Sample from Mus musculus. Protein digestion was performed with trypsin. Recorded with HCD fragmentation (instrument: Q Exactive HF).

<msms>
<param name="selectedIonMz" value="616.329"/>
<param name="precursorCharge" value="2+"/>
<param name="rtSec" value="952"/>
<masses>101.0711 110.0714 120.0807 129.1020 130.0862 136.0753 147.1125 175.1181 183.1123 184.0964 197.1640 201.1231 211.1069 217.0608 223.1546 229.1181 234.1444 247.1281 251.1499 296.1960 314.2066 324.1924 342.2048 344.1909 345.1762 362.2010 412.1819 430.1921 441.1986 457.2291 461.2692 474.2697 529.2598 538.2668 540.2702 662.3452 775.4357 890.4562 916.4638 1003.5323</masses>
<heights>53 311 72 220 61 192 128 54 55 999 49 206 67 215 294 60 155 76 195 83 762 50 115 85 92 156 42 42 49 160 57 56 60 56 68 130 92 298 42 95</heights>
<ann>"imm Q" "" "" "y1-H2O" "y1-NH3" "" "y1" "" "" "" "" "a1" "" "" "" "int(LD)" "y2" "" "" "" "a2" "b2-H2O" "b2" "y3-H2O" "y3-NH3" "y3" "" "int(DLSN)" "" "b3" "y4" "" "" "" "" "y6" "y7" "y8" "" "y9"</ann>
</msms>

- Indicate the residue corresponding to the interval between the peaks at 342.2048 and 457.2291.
  The residue matching the gap of 115.0243 is aspartate (D), residue mass 115.0269.

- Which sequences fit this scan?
  1. K[Succinyl]LDLSNVQSK [99%]

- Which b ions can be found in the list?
  b2 and b3.

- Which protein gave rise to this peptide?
  Microtubule-associated protein tau (Mapt, P10637), residues 573 to 582 (shared; other genes: 1).